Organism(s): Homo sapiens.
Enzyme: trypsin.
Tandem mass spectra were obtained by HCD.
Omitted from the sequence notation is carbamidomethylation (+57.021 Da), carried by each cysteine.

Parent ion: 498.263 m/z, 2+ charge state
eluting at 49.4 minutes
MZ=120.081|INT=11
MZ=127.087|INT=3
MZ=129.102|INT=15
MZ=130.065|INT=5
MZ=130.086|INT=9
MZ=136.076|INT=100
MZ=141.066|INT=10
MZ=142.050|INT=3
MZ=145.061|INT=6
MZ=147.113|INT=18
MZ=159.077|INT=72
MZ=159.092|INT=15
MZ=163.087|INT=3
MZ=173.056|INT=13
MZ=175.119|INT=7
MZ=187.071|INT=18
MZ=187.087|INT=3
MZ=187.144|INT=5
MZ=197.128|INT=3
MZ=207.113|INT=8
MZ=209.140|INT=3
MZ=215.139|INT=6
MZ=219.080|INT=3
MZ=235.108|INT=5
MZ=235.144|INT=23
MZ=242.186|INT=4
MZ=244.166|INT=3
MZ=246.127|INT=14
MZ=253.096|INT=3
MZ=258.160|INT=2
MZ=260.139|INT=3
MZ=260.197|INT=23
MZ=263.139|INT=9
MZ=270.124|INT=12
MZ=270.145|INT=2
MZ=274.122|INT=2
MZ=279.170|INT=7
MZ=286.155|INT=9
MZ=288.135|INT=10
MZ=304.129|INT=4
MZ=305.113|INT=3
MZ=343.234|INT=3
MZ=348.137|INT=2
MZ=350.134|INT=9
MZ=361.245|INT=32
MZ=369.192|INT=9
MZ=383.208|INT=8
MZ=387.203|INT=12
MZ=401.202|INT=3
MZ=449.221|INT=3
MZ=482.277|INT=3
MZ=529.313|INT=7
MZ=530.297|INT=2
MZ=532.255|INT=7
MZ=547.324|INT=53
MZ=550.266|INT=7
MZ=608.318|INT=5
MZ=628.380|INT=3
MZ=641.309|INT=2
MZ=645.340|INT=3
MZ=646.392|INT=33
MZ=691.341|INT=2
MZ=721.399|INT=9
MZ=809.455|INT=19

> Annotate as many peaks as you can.
147.113 [y1 +K], 260.197 [y2 +L], 361.245 [y3 +T], 547.324 [y4 +W], 646.392 [y5 +V], 809.455 [y6 +Y], 187.071 [b2 +N[Deamidated]A], 350.134 [b3 +Y], 129.102 [y1-H2O], 130.086 [y1-NH3], 242.186 [y2-H2O], 343.234 [y3-H2O], 529.313 [y4-H2O], 530.297 [y4-NH3], 628.380 [y5-H2O], 159.077 [a2], 187.144 [internal-TL-CO], 197.128 [internal-TL-H2O], 207.113 [internal-AY-CO], 215.139 [internal-TL], 235.108 [internal-AY], 235.144 [internal-YV-CO], 258.160 [internal-VW-CO], 260.139 [internal-WT-CO], 263.139 [internal-YV], 270.124 [internal-WT-H2O], 286.155 [internal-VW], 288.135 [internal-WT], 369.192 [internal-VWT-H2O], 387.203 [internal-VWT], 449.221 [internal-YVW], 550.266 [internal-YVWT], 136.076 [immonium Y], 159.092 [immonium W]

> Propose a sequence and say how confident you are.
N[Deamidated]AYVWTLK
Conf.: 99%

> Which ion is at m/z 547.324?
Ion: y4. m/z: 547.324. Corresponds to the last 4 residues (WTLK), charge 1+.

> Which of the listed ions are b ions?
b2 and b3.